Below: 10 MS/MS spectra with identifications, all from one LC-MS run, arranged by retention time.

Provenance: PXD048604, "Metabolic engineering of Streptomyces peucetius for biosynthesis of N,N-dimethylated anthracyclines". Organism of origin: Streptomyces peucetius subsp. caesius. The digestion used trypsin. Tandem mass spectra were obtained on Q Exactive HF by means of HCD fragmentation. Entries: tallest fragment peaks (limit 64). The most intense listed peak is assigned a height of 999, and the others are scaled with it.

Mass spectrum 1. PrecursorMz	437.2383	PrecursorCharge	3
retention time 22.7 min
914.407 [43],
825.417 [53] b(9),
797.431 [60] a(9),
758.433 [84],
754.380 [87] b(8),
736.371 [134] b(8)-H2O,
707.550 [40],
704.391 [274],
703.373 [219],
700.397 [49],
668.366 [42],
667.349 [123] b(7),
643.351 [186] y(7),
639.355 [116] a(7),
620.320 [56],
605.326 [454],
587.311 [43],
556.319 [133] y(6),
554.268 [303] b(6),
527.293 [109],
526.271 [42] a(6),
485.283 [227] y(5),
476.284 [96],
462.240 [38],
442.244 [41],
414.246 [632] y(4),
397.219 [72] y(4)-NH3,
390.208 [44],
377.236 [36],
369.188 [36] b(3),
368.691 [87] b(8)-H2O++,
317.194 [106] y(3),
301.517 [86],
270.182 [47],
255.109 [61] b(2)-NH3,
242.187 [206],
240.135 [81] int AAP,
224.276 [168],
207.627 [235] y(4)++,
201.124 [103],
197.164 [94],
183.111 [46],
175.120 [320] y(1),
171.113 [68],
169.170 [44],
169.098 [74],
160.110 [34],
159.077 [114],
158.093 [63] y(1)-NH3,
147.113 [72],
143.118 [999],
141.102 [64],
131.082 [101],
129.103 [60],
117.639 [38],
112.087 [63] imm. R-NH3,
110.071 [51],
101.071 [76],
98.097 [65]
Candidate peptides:
1) DRPAGGLSAAPAAR 0.99
Measured neutral mass: 1308.693 Da

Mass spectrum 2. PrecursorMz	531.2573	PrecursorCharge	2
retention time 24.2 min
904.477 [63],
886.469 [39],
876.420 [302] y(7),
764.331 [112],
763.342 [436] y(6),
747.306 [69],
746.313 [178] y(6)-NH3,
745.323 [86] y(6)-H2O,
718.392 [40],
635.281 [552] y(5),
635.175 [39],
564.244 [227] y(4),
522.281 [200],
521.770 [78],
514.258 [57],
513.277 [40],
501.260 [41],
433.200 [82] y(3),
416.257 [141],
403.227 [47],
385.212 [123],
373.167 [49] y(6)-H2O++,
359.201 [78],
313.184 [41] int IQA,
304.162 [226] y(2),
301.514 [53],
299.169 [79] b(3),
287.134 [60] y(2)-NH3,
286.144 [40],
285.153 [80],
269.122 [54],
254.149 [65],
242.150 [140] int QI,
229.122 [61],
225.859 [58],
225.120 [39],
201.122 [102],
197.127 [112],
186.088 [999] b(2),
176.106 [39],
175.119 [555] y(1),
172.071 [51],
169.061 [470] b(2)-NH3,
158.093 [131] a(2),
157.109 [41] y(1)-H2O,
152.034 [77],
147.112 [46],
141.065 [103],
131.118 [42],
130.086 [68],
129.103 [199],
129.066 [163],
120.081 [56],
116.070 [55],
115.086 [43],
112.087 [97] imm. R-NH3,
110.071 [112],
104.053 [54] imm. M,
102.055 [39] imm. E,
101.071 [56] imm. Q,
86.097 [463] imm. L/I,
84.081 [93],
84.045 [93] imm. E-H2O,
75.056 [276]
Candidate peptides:
1) GQIQAMEER 0.99
Measured neutral mass: 1060.500 Da

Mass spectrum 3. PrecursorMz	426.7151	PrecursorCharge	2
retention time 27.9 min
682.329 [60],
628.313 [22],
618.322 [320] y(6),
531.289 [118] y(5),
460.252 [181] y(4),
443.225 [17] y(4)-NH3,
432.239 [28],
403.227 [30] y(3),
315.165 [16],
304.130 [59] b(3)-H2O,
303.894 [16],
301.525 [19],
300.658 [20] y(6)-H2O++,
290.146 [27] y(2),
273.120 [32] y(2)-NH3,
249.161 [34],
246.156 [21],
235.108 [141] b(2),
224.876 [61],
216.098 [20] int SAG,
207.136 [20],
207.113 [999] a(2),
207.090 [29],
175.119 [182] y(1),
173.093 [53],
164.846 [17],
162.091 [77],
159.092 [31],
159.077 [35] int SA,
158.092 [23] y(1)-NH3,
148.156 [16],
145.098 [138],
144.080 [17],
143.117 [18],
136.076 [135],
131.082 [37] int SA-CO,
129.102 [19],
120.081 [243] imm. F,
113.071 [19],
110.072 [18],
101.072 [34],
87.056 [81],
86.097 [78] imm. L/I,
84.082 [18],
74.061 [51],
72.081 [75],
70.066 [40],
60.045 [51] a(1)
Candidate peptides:
1) SFSAGLDR 0.99
Measured neutral mass: 851.416 Da

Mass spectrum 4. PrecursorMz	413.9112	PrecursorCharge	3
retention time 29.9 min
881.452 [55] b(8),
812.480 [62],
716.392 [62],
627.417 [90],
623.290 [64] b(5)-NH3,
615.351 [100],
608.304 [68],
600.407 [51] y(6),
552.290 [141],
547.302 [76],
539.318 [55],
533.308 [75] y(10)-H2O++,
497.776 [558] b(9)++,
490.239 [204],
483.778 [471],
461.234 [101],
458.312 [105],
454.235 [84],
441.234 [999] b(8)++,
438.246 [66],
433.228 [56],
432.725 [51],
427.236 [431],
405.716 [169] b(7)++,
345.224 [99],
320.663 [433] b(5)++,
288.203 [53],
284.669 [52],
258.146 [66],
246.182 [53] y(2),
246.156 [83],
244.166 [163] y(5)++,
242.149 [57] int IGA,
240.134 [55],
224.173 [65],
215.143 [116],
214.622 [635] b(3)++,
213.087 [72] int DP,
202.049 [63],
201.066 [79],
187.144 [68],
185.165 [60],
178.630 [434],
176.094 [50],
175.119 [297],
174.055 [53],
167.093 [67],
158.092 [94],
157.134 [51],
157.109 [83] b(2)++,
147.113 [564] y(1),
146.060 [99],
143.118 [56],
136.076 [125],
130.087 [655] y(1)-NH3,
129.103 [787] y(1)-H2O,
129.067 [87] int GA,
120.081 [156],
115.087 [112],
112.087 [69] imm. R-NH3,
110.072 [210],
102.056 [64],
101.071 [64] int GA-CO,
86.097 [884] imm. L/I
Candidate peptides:
1) RRDPDIGALVK 0.99
Measured neutral mass: 1238.712 Da

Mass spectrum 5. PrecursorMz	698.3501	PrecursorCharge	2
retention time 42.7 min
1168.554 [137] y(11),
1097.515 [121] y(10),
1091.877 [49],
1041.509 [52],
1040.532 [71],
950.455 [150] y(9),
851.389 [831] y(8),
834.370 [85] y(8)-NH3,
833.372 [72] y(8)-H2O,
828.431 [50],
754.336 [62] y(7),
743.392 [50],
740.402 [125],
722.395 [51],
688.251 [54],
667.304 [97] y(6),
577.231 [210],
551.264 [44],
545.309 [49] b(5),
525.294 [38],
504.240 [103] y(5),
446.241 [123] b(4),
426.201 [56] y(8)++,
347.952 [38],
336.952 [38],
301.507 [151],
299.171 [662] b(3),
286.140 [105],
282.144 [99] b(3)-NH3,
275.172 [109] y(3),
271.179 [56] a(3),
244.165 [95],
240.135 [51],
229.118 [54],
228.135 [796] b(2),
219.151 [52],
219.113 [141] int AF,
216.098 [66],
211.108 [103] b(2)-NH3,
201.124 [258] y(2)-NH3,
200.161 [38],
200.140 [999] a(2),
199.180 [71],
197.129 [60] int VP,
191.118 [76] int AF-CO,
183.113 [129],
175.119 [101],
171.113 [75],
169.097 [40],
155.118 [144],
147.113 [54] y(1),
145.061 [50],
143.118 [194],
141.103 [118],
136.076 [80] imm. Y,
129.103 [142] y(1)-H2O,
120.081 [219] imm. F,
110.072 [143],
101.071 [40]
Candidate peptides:
1) NIAFVPSYNDGAK 0.99
Measured neutral mass: 1394.686 Da

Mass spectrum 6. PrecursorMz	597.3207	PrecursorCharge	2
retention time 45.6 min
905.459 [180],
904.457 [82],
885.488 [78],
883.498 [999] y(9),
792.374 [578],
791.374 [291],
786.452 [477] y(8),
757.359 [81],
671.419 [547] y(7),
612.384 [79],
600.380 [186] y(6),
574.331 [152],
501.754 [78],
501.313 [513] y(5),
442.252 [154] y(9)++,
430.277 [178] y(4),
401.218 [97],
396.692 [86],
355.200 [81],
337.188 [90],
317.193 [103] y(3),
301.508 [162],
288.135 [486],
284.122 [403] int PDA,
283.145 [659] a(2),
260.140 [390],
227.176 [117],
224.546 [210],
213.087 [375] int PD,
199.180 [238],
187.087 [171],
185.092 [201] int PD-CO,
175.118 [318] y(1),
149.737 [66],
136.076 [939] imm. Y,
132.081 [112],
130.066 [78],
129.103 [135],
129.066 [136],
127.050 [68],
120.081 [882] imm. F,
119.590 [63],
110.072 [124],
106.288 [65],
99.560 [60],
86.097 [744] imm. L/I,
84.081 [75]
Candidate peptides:
1) FYPDAVALAAR 0.99
Measured neutral mass: 1192.627 Da

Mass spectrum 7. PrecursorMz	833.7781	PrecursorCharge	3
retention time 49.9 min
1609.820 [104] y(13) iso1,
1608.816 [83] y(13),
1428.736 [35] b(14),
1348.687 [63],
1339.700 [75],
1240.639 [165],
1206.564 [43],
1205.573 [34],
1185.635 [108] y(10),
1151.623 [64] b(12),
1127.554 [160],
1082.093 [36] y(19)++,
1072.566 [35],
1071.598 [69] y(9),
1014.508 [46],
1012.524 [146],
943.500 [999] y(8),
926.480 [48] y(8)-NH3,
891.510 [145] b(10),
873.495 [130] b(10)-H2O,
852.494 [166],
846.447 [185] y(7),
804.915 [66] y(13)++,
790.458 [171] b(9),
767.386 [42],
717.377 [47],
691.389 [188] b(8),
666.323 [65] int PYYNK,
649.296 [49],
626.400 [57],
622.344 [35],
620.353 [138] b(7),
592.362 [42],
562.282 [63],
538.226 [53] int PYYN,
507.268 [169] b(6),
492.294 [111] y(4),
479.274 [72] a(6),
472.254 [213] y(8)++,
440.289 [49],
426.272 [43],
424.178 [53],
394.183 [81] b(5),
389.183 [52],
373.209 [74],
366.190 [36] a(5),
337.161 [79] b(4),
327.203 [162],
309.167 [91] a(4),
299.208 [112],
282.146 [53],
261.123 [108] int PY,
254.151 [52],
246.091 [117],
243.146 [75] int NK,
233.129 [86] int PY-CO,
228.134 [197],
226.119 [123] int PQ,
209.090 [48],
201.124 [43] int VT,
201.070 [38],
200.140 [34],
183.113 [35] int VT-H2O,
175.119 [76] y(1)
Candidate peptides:
1) AGAHGLLAVTPYYNKPPQEGLFR 0.99
Measured neutral mass: 2498.312 Da
Probable co-eluting peptide: VGAVVLDC(cam)PEPVALAR (2+, m/z 833.45): b(3) 228.134, b(4) 327.203, b(5) 426.272, y(6) 626.400, y(8) 852.494, y(9) 1012.524, y(10) 1127.554, y(11) 1240.639, y(12) 1339.700

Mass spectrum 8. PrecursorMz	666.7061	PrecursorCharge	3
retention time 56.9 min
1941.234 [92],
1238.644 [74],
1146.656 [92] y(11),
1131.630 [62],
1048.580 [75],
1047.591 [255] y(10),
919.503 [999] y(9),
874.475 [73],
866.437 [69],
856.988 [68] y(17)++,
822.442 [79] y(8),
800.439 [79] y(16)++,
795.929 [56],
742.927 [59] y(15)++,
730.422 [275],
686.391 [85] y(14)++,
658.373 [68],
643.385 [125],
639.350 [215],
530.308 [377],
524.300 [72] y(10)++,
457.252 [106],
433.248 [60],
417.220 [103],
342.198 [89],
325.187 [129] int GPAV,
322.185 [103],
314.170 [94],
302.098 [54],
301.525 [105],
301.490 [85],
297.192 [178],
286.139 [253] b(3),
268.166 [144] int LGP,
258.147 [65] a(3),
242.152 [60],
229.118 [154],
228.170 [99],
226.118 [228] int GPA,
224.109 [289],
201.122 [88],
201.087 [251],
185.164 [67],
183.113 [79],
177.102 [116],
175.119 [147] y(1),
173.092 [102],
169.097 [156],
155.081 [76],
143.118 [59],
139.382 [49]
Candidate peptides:
1) GDILDLGPAVKPFAATASVR 0.90
Measured neutral mass: 1997.096 Da
Probable co-eluting peptide: AELFYDDDADLSIIQNR (3+, m/z 666.66): b(2) 201.087, b(3) 314.170, y(3) 417.220, y(5) 643.385, y(6) 730.422

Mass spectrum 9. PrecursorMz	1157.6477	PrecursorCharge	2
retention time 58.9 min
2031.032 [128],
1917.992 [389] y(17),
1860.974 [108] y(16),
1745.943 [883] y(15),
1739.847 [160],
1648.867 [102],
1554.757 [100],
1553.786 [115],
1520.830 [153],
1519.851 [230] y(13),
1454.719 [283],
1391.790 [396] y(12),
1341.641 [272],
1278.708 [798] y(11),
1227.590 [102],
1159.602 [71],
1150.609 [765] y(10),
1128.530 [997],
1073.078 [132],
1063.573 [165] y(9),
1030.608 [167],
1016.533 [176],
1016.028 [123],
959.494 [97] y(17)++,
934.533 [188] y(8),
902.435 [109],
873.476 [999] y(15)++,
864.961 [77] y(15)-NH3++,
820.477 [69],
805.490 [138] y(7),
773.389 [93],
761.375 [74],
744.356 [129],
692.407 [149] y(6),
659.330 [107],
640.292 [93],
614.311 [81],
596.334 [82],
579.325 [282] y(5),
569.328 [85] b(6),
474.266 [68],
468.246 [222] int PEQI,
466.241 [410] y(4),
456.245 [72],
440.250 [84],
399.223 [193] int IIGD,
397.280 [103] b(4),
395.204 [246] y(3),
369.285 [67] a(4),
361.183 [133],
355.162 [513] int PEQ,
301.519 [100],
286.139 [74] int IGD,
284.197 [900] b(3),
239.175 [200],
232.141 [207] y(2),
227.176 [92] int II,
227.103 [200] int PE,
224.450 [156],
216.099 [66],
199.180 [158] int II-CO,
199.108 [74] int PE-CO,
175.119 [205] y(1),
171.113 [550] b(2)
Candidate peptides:
1) AVIIGDPEQIKSEELLLAYGR 0.90
Measured neutral mass: 2313.281 Da

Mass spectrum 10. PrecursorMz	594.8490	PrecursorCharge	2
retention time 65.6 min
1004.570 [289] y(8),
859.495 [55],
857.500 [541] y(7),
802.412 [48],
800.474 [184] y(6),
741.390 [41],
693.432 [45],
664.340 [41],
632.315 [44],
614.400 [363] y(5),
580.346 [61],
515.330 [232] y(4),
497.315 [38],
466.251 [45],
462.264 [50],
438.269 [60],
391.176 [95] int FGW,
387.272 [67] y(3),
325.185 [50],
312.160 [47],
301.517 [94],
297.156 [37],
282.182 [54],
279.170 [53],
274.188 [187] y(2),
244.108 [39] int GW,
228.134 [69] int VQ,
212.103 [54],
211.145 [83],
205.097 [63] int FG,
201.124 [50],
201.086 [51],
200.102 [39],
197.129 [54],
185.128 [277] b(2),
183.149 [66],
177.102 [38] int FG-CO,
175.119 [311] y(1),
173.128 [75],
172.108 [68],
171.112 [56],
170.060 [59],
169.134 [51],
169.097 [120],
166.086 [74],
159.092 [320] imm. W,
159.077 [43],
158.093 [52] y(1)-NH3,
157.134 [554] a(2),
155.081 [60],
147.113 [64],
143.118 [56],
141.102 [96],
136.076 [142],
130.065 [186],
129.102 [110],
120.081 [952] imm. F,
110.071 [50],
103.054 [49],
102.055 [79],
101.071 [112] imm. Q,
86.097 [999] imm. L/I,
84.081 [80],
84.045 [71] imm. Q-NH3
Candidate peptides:
1) ALFGWVQLVR 0.99
Measured neutral mass: 1187.683 Da